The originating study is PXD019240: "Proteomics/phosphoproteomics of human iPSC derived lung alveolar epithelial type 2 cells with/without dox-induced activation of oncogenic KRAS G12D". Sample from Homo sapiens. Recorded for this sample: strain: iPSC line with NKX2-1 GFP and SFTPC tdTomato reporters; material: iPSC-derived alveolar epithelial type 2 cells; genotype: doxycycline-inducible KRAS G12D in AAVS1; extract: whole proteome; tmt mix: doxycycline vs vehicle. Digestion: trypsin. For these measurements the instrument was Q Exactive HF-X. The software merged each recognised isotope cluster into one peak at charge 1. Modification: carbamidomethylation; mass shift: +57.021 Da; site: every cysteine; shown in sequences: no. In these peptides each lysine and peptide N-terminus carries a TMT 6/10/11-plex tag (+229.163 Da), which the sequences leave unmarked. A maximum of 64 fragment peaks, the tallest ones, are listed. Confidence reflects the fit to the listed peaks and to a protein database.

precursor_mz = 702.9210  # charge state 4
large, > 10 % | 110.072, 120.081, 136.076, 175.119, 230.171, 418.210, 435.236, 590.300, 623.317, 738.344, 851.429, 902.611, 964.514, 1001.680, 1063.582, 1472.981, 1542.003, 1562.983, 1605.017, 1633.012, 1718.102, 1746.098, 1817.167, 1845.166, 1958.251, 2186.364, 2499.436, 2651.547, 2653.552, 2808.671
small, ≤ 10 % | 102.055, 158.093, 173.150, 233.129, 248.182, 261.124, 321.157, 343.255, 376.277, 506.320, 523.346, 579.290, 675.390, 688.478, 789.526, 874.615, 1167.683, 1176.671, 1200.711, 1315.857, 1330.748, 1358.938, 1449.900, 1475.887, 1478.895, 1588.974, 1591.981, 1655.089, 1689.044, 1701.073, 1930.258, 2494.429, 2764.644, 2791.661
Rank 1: TKTLVKNCIVLIDSTPYR (confident, 99%)
Modifications: only the fixed ones | Backbone bonds with an ion: 14 of 17 | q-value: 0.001 | From protein: Small ribosomal subunit protein eS8 (RPS8, P62241) | Protein positions: 93-110 | Species: Homo sapiens
Ion assignments: {"175.119": "y1+ +R", "435.236": "y3+ +PY", "623.317": "y5+ +ST", "738.344": "y6+ +D", "851.429": "y7+ +I", "964.514": "y8+ +L", "1063.582": "y9+ +V", "1176.671": "y10+ +I", "688.478": "b2+ +TK", "789.526": "b3+ +T", "902.611": "b4+ +L", "1001.680": "b5+ +V", "1358.938": "b6+ +K", "1472.981": "b7+ +N", "1633.012": "b8+ +C", "1746.098": "b9+ +I", "1845.166": "b10+ +V", "1958.251": "b11+ +L", "2186.364": "b13+ +ID", "158.093": "y1-NH3+", "321.157": "y2-NH3+", "418.210": "y3-NH3+", "874.615": "a4+", "1605.017": "a8+", "1718.102": "a9+", "1817.167": "a10+", "1930.258": "a11+", "2808.671": "precursor+", "233.129": "int. PY-CO", "261.124": "int. PY", "136.076": "immonium Y", "230.171": "tag ion"}